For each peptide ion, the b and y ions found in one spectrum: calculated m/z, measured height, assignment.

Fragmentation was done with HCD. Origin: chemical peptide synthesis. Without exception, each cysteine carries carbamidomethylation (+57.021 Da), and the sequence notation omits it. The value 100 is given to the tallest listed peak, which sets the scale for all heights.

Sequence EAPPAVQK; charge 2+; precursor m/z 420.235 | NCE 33
147.113   14.0 <y1>
201.087   7.0 <b2>
271.668   20.0 <y5++>
275.171   13.0 <y2>
320.195   91.0 <y6++>
374.240   12.0 <y3>
445.277   14.0 <y4>
542.330   100.0 <y5>
639.382   59.0 <y6>

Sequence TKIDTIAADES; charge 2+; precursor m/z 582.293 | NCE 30
106.050   54.9 <y1>
230.150   45.1 <b2>
235.092   28.2 <y2>
336.700   5.6 <b6++>
343.234   19.7 <b3>
350.119   21.1 <y3>
372.219   18.3 <b7++>
407.737   5.6 <b8++>
421.157   9.9 <y4>
458.261   31.0 <b4>
465.251   12.7 <b9++>
492.194   16.9 <y5>
559.309   29.6 <b5>
605.278   4.2 <y6>
672.393   66.2 <b6>
706.325   2.8 <y7>
743.430   53.5 <b7>
814.467   39.4 <b8>
929.494   100.0 <b9>
1058.536   18.3 <b10>

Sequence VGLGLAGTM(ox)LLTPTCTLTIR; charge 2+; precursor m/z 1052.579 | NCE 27
175.119   11.0 <y1>
270.181   1.0 <b3>
288.203   4.0 <y2>
327.203   9.0 <b4>
389.251   9.0 <y3>
440.287   9.0 <b5>
502.335   3.0 <y4>
511.324   14.0 <b6>
568.345   3.0 <b7>
669.393   4.0 <b8>
763.413   4.0 <y6>
816.428   7.0 <b9>
832.939   4.0 <y15++>
864.461   2.0 <y7>
889.481   2.0 <y16++>
917.992   4.0 <y17++>
929.512   11.0 <b10>
961.514   100.0 <y8>
974.534   4.0 <y18++>
1003.045   3.0 <y19++>
1042.597   14.0 <b11>
1062.561   70.0 <y9>
1143.644   11.0 <b12>
1175.645   31.0 <y10>
1288.729   18.0 <y11>
1435.765   12.0 <y12>
1536.812   6.0 <y13>
1593.834   23.0 <y14>
1664.871   12.0 <y15>

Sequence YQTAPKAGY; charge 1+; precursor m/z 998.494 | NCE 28
292.129   6.0 <b2>
393.177   3.0 <b3>
438.235   3.0 <y4>
464.214   3.0 <b4>
535.287   100.0 <y5>
606.325   14.0 <y6>
689.362   4.0 <b6>
707.372   16.0 <y7>
760.399   27.0 <b7>
817.420   11.0 <b8>

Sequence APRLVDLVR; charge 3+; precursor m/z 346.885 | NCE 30
163.103   1.0 <b3++>
169.097   1.0 <b2>
175.119   35.0 <y1>
194.139   1.0 <y3++>
274.187   30.0 <y2>
325.198   13.0 <b3>
387.271   42.0 <y3>
435.780   12.0 <y7++>
438.282   14.0 <b4>
484.306   100.0 <y8++>
502.298   48.0 <y4>
537.351   4.0 <b5>
601.367   5.0 <y5>
652.378   11.0 <b6>
714.451   7.0 <y6>

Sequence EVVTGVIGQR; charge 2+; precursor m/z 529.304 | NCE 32
175.119   20.0 <y1>
229.118   38.0 <b2>
303.178   2.0 <y2>
328.187   6.0 <b3>
360.199   25.0 <y3>
429.234   2.0 <b4>
473.283   41.0 <y4>
486.256   3.0 <b5>
572.352   13.0 <y5>
629.373   66.0 <y6>
730.421   100.0 <y7>
829.489   65.0 <y8>

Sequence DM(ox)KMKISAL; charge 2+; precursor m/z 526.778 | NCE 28
132.102   26.0 <y1>
203.139   24.0 <y2>
263.070   26.0 <b2>
290.171   10.0 <y3>
382.196   3.0 <b6++>
391.165   5.0 <b3>
395.746   13.0 <y7++>
403.255   5.0 <y4>
425.712   9.0 <b7++>
461.230   35.0 <b8++>
469.264   100.0 <y8++>
522.205   11.0 <b4>
650.300   9.0 <b5>
662.391   45.0 <y6>
763.384   20.0 <b6>
790.486   63.0 <y7>
850.416   15.0 <b7>
921.453   12.0 <b8>

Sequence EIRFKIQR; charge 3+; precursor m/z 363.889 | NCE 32
175.119   41.0 <y1>
208.634   3.0 <y3++>
272.682   2.0 <y4++>
303.178   93.0 <y2>
346.216   2.0 <y5++>
394.245   3.0 <b6++>
399.235   15.0 <b3>
416.262   100.0 <y3>
424.267   27.0 <y6++>
480.809   27.0 <y7++>
544.357   10.0 <y4>
674.398   16.0 <b5>
691.425   9.0 <y5>

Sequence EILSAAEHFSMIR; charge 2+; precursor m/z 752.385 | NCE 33
175.119   29.0 <y1>
243.134   81.0 <b2>
288.203   6.0 <y2>
356.218   13.0 <b3>
395.705   14.0 <y6++>
419.243   7.0 <y3>
443.250   7.0 <b4>
460.226   7.0 <y7++>
495.745   16.0 <y8++>
506.276   27.0 <y4>
531.263   24.0 <y9++>
574.779   52.0 <y10++>
585.324   4.0 <b6>
631.322   58.0 <y11++>
653.344   44.0 <y5>
687.864   6.0 <y12++>
714.367   2.0 <b7>
790.403   64.0 <y6>
851.426   5.0 <b8>
919.445   48.0 <y7>
990.483   70.0 <y8>
998.494   5.0 <b9>
1061.520   47.0 <y9>
1148.552   100.0 <y10>
1261.636   46.0 <y11>
1374.720   1.0 <y12>

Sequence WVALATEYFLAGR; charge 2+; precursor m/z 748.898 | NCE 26
175.119   2.0 <y1>
232.140   11.0 <y2>
286.155   83.0 <b2>
303.178   14.0 <y3>
357.192   80.0 <b3>
416.262   10.0 <y4>
428.222   9.0 <y7++>
470.276   16.0 <b4>
541.313   12.0 <b5>
563.330   13.0 <y5>
606.325   3.0 <y11++>
642.361   2.0 <b6>
726.393   25.0 <y6>
771.404   2.0 <b7>
855.436   21.0 <y7>
934.467   1.0 <b8>
956.484   60.0 <y8>
1027.521   71.0 <y9>
1081.535   1.0 <b9>
1140.605   34.0 <y10>
1194.619   3.0 <b10>
1211.642   100.0 <y11>
1310.710   7.0 <y12>

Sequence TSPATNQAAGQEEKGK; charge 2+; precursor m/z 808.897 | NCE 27
189.087   2.0 <b2>
204.134   3.0 <y2>
332.229   3.0 <y3>
357.177   2.0 <b4>
458.225   1.0 <b5>
461.272   2.0 <y4>
590.314   2.0 <y5>
630.813   4.0 <y12++>
700.326   2.0 <b7>
714.857   100.0 <y14++>
758.374   4.0 <y15++>
771.363   1.0 <b8>
775.394   7.0 <y7>
842.400   1.0 <b9>
846.432   7.0 <y8>
917.469   7.0 <y9>
1045.527   2.0 <y10>
1159.570   6.0 <y11>
1260.618   4.0 <y12>
1331.655   2.0 <y13>
1413.661   1.0 <b14>
1428.708   2.0 <y14>

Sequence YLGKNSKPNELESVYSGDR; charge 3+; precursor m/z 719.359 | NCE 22
175.119   17.0 <y1>
277.155   37.0 <b2>
334.176   6.0 <b3>
347.167   10.0 <y3>
434.199   22.0 <y4>
462.271   8.0 <b4>
501.772   3.0 <b9++>
566.293   14.0 <b10++>
576.314   8.0 <b5>
597.263   76.0 <y5>
622.835   30.0 <b11++>
663.346   7.0 <b6>
683.318   36.0 <y12++>
687.357   52.0 <b12++>
696.331   24.0 <y6>
730.873   25.0 <b13++>
747.365   6.0 <y13++>
780.407   42.0 <b14++>
783.363   63.0 <y7>
790.881   9.0 <y14++>
791.441   23.0 <b7>
847.903   49.0 <y15++>
861.938   11.0 <b15++>
905.455   5.0 <b16++>
911.950   6.0 <y16++>
912.406   47.0 <y8>
940.461   100.0 <y17++>
991.479   13.0 <b18++>
997.003   3.0 <y18++>
1025.490   16.0 <y9>
1154.532   4.0 <y10>
1268.575   3.0 <y11>
1365.628   10.0 <y12>

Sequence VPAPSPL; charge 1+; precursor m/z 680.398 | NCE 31
197.128   17.0 <b2>
229.155   100.0 <y2>
268.166   11.0 <b3>
316.187   15.0 <y3>
365.218   12.0 <b4>
413.239   67.0 <y4>
452.250   26.0 <b5>
484.277   18.0 <y5>
581.329   31.0 <y6>

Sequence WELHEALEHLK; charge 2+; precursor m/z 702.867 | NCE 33
147.113   28.0 <y1>
260.197   50.0 <y2>
316.129   100.0 <b2>
348.161   1.0 <b5++>
397.256   44.0 <y3>
429.213   12.0 <b3>
488.764   91.0 <y8++>
504.743   1.0 <b8++>
526.298   19.0 <y4>
545.306   67.0 <y9++>
566.272   21.0 <b4>
573.272   72.0 <b9++>
609.828   19.0 <y10++>
629.814   13.0 <b10++>
639.382   15.0 <y5>
695.315   20.0 <b5>
710.420   50.0 <y6>
766.352   18.0 <b6>
839.462   68.0 <y7>
879.436   15.0 <b7>
976.521   51.0 <y8>
1008.479   47.0 <b8>
1089.605   29.0 <y9>
1145.537   13.0 <b9>
1218.648   6.0 <y10>
1258.621   5.0 <b10>